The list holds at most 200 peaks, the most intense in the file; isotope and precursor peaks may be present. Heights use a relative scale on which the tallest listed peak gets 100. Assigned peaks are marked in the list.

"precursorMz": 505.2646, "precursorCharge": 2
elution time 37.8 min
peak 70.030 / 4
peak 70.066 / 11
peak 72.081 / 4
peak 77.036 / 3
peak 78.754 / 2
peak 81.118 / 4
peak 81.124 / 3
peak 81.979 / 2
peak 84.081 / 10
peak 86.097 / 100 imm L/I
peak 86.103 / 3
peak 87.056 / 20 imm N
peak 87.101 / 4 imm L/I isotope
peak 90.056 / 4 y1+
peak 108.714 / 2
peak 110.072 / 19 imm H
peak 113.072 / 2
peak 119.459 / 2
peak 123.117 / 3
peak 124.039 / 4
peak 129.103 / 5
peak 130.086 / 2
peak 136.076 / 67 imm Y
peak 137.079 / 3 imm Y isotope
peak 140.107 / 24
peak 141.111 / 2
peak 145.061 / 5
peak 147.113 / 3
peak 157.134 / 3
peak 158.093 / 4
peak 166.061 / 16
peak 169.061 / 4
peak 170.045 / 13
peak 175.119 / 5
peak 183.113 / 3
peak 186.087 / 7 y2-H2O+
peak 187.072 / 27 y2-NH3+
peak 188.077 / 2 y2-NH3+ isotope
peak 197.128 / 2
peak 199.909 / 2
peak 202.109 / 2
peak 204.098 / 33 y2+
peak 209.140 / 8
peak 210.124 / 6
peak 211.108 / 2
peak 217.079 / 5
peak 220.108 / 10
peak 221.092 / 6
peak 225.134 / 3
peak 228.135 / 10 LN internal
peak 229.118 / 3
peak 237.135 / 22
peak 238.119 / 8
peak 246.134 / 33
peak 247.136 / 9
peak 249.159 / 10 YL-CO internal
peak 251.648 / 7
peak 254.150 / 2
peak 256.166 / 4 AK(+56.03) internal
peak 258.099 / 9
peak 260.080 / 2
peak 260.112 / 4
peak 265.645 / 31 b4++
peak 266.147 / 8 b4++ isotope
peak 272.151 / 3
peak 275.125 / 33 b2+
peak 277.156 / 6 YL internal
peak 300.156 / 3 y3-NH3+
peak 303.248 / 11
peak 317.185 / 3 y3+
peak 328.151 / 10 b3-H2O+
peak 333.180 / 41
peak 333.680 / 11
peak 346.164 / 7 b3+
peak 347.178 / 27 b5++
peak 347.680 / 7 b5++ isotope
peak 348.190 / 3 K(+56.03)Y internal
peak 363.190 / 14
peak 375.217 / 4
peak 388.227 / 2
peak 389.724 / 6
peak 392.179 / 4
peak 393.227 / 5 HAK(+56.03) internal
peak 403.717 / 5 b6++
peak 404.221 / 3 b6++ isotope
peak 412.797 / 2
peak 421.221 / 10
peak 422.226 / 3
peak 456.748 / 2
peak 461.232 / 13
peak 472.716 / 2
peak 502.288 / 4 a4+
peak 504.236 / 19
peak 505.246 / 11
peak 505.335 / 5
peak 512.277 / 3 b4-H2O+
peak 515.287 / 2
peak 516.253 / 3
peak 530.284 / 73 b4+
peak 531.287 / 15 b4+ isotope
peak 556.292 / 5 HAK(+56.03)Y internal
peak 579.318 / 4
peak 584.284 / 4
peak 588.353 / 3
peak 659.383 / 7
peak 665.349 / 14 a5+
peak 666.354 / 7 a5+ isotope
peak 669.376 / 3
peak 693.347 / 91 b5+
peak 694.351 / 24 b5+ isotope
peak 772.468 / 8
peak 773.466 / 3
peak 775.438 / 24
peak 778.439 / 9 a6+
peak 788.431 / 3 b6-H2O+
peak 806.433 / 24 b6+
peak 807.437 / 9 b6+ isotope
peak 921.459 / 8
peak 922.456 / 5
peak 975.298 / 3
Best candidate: HHAK(+56.03)YLNA (high)
Mods: propionylation on K4; Calculated monoisotopic mass: 1008.5141 Da; Precursor error: +0.5 ppm; Taxon: Homo sapiens; Residues the ladder does not order: none

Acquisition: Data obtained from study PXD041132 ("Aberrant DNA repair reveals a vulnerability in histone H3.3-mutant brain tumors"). Taxonomy: Homo sapiens. Recorded for this sample: strain: U2OS; material: cells (histone gel bands from total extract). Proteins were subjected to digestion with trypsin. MS/MS on Q Exactive HF, fragmentation by HCD.